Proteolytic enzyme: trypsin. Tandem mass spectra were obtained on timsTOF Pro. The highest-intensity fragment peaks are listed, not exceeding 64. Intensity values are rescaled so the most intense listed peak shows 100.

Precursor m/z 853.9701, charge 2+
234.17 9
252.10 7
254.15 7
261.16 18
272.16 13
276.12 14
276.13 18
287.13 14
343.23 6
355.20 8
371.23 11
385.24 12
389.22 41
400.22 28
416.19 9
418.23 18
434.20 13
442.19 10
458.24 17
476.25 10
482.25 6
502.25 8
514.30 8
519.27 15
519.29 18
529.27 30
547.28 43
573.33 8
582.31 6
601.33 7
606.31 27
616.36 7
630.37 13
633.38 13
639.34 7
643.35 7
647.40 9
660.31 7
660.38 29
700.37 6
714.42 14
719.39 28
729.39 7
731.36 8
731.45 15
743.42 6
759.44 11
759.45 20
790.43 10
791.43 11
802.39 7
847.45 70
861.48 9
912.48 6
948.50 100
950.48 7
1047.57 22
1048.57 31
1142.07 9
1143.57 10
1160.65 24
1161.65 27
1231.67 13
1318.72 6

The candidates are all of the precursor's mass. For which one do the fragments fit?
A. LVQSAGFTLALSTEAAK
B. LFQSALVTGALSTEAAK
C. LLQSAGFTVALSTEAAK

B: LFQSALVTGALSTEAAK. Matches (b and y ions) = 5 for A, 18 for B and 5 for C.

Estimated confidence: firm, 99%
Fragment annotation: 948.50 y10 | 847.45 y9 | 547.28 b5 | 389.22 b3 | 529.27 b5-H2O | 660.38 b6 | 719.39 y7 | 400.22 y4-H2O | 606.31 y6 | 1161.65 y12 13C | 1160.65 y12 | 1047.57 y11 | 519.29 a5 | 276.13 int FQ | 418.23 y4 | 261.16 b2 | 458.24 b4-H2O | 731.45 a7 | 519.27 y5 | 287.13 int QSA | 1231.67 y13 | 272.16 y3-NH3 | 434.20 int FQSA | 385.24 int ALVT | 759.44 b7 | 371.23 int SALV | 476.25 b4 | 790.43 y8 | 502.25 y5-NH3 | 616.36 y13++ | 643.35 b6-NH3 | 1318.72 y14